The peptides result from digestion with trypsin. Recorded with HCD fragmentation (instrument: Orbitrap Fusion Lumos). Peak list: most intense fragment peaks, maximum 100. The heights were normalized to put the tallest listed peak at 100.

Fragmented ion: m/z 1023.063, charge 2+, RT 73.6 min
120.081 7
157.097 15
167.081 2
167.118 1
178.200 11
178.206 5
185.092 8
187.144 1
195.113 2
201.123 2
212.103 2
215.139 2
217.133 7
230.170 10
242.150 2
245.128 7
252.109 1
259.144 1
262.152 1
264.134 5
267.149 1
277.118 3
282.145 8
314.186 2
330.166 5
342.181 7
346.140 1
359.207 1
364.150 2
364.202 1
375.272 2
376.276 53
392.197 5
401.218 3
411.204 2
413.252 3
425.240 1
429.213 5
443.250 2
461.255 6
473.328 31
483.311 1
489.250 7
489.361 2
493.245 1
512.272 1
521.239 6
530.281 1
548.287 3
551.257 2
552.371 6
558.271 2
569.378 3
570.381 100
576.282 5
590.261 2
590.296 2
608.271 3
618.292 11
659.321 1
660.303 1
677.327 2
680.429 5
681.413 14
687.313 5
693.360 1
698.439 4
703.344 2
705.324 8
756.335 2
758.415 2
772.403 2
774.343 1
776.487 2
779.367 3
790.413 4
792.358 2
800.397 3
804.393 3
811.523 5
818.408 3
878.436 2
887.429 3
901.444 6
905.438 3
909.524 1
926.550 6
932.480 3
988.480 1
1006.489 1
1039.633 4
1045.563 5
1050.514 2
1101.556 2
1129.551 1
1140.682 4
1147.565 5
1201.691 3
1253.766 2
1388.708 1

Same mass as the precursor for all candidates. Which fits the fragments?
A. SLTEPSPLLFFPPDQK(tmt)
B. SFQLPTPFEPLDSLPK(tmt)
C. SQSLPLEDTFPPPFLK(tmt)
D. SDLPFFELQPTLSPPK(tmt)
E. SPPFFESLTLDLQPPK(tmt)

The answer is E. The matched b and y ions number 2 for A, 2 for B, 2 for C, 4 for D and 17 for E.

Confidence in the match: confident, 99%
Ions assigned:
- 376.276: y1 +K(tmt)
- 473.328: y2 +P
- 570.381: y3 +P
- 698.439: y4 +Q
- 811.523: y5 +L
- 926.550: y6 +D
- 1039.633: y7 +L
- 1140.682: y8 +T
- 1253.766: y9 +L
- 185.092: b2 +SP
- 282.145: b3 +P
- 429.213: b4 +F
- 576.282: b5 +F
- 705.324: b6 +E
- 792.358: b7 +S
- 905.438: b8 +L
- 1006.489: b9 +T
- 552.371: y3-18
- 680.429: y4-18
- 681.413: y4-17
- 909.524: y6-17
- 167.081: b2-18
- 264.134: b3-18
- 411.204: b4-18
- 558.271: b5-18
- 687.313: b6-18
- 774.343: b7-18
- 887.429: b8-18
- 988.480: b9-18
- 1101.556: b10-18
- 157.097: a2
- 401.218: a4
- 548.287: a5
- 677.327: a6
- 167.118: int(PP-28)
- 187.144: int(LT-28)
- 195.113: int(PP)
- 201.123: int(SL)
- 215.139: int(LT)
- 217.133: int(PF-28)
- 242.150: int(LQ)
- 245.128: int(PF)
- 277.118: int(FE)
- 330.166: int(ESL)
- 342.181: int(PPF)
- 346.140: int(FES-18)
- 364.150: int(FES)
- 392.197: int(PFF)
- 443.250: int(LTLD)
- 489.250: int(PPFF)
- 521.239: int(PFFE)
- 608.271: int(PFFES)
- 618.292: int(PPFFE)
- 120.081: immonium F
- 230.170: intact tag